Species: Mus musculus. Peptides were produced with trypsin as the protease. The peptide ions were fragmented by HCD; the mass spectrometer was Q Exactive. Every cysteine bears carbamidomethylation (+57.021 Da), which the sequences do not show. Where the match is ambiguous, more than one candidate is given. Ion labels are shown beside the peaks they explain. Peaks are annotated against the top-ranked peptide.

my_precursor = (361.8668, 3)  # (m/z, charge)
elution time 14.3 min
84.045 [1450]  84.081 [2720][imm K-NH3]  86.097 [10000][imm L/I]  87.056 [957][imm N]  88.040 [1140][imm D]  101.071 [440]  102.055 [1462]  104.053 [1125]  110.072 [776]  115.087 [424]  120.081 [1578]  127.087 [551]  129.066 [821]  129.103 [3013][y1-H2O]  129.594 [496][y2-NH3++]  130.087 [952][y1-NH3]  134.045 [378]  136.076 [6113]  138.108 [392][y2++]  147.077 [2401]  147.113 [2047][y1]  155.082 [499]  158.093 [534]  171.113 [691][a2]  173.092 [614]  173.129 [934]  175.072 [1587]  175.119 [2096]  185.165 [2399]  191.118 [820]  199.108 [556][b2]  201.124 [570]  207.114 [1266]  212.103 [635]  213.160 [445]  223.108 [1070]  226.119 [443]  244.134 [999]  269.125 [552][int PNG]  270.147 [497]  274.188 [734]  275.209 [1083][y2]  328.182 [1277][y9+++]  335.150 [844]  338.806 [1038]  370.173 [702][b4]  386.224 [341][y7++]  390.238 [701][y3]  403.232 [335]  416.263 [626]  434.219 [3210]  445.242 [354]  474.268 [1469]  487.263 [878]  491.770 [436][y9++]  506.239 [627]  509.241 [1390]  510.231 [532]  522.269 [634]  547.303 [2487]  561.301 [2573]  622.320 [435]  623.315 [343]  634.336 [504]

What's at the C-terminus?
Lysine [K].

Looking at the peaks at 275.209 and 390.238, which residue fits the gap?
The interval measures 115.029 and matches aspartate (D), residue mass 115.027.

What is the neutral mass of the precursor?
1082.579 Da; that is (m/z − 1.00728) times 3.

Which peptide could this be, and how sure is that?
TPNGPNIDKK (very high, 99%)